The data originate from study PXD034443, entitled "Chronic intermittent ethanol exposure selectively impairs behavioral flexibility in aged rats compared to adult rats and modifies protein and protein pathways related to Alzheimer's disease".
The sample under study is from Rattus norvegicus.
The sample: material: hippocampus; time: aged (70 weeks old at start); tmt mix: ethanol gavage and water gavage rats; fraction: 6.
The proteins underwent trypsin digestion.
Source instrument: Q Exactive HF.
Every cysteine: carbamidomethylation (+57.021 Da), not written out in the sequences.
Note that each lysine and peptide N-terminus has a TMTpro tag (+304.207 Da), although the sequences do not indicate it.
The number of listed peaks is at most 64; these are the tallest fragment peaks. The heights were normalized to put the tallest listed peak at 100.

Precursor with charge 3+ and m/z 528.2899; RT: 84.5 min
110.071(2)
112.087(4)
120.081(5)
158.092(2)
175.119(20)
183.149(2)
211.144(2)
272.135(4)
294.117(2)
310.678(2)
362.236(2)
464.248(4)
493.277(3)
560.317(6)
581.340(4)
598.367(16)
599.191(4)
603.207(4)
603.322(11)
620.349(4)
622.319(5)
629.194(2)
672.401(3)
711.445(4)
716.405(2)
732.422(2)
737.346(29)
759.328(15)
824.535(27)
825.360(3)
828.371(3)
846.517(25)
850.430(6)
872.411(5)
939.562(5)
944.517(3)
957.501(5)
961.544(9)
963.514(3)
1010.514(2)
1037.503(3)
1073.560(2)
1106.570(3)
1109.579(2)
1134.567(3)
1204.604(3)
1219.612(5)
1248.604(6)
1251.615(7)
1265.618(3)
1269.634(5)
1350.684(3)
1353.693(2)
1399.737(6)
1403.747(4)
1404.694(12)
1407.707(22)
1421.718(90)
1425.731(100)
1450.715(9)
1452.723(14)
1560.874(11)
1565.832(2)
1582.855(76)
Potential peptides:
  GMEDLIPLVNR plus a sodium ion in place of a proton (+21.982 Da), site not determined | 90%
Protein: Dynamin-1 (Dnm1, P21575)
Residues: 5-15
Observed mass: 1581.848 Da
Annotated peaks: precursor 1582.855, y7 824.535, y1 175.119, y5 598.367, b4 759.328, y8 961.544, b3 622.319, b5 872.411, y6 711.445, y5-NH3 581.340, imm. R-NH3 112.087, y2-NH3 272.135, b2 493.277, y10-NH3 1204.604, y8-NH3 944.517, y1-NH3 158.092, b1 362.236, y9-NH3 1073.560